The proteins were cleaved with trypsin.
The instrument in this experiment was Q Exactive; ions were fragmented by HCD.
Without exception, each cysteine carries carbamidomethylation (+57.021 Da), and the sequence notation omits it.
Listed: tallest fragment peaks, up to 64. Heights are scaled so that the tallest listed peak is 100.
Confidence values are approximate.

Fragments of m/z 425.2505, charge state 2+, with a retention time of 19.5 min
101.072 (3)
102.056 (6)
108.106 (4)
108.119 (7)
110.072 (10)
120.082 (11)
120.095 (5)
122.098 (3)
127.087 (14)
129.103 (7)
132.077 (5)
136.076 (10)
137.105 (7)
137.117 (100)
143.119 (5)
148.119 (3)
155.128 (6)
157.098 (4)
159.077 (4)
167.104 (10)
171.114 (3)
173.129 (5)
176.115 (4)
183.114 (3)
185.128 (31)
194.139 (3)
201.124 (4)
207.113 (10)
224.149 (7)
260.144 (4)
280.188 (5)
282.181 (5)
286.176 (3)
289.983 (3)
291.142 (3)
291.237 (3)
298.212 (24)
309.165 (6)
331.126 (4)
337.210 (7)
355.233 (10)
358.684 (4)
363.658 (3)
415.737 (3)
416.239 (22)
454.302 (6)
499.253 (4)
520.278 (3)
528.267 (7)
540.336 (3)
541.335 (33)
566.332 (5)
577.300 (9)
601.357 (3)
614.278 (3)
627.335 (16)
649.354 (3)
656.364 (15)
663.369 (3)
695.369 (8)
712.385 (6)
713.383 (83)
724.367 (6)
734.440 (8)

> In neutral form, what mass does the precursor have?
The expression (m/z − 1.00728) × 2 evaluates to 848.486 Da.

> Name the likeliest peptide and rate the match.
#1 K(+8.01)GDSVGLR(+10.01) (prob. 0.99)

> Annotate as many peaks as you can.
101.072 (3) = ?
102.056 (6) = ?
108.106 (4) = ?
108.119 (7) = ?
110.072 (10) = ?
120.082 (11) = ?
120.095 (5) = ?
122.098 (3) = ?
127.087 (14) = ?
129.103 (7) = ?
132.077 (5) = ?
136.076 (10) = ?
137.105 (7) = ?
137.117 (100) = ?
143.119 (5) = ?
148.119 (3) = ?
155.128 (6) = ?
157.098 (4) = ?
159.077 (4) = ?
167.104 (10) = ?
171.114 (3) = ?
173.129 (5) = ?
176.115 (4) = ?
183.114 (3) = ?
185.128 (31) = y1
194.139 (3) = b2
201.124 (4) = ?
207.113 (10) = ?
224.149 (7) = ?
260.144 (4) = ?
280.188 (5) = ?
282.181 (5) = ?
286.176 (3) = ?
289.983 (3) = ?
291.142 (3) = ?
291.237 (3) = ?
298.212 (24) = y2
309.165 (6) = b3
331.126 (4) = ?
337.210 (7) = ?
355.233 (10) = y3
358.684 (4) = ?
363.658 (3) = ?
415.737 (3) = ?
416.239 (22) = ?
454.302 (6) = y4
499.253 (4) = ?
520.278 (3) = ?
528.267 (7) = ?
540.336 (3) = ?
541.335 (33) = y5
566.332 (5) = ?
577.300 (9) = ?
601.357 (3) = ?
614.278 (3) = ?
627.335 (16) = ?
649.354 (3) = ?
656.364 (15) = y6
663.369 (3) = ?
695.369 (8) = y7-18
712.385 (6) = ?
713.383 (83) = y7
724.367 (6) = ?
734.440 (8) = ?

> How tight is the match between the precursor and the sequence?
By calculation the m/z is 425.2490, which means an error of +3.5 ppm.